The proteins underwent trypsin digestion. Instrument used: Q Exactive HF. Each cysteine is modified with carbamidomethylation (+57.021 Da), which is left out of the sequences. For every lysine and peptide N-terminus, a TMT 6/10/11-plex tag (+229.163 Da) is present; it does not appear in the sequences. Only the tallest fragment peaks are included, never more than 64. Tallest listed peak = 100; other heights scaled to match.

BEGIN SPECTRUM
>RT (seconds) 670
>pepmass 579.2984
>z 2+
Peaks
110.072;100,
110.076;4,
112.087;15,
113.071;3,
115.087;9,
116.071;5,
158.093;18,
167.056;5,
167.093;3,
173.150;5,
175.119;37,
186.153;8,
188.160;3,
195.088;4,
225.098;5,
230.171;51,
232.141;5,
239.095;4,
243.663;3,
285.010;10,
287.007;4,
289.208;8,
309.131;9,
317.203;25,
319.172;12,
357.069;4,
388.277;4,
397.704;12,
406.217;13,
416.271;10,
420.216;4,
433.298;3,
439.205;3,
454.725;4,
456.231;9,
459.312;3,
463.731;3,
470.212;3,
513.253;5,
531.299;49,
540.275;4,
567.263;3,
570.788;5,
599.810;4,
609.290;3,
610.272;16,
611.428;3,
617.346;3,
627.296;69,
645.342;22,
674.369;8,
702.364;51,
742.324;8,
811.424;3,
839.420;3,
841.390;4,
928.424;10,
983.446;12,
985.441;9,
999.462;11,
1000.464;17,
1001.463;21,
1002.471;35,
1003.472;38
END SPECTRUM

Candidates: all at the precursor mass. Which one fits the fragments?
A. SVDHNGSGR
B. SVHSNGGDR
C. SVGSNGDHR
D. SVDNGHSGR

Choose D, SVDNGHSGR.

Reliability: almost certain
Peak annotations: 175.12: y1, 232.14: y2, 319.17: y3, 456.23: y4, 513.25: y5, 627.30: y6, 742.32: y7, 841.39: y8, 317.20: b1, 416.27: b2, 531.30: b3, 645.34: b4, 702.36: b5, 839.42: b6, 420.22: b6++, 463.73: b7++, 158.09: y1-NH3, 439.21: y4-NH3, 609.29: y6-H2O, 610.27: y6-NH3, 454.73: b7-H2O++, 289.21: a1, 388.28: a2, 617.35: a4, 674.37: a5, 811.42: a6, 570.79: prec-NH3++, 167.09: int GH-CO, 195.09: int GH, 225.10: int HS, 309.13: int NGH, 110.07: imm. H, 112.09: imm. R-NH3, 230.17: cleaved tag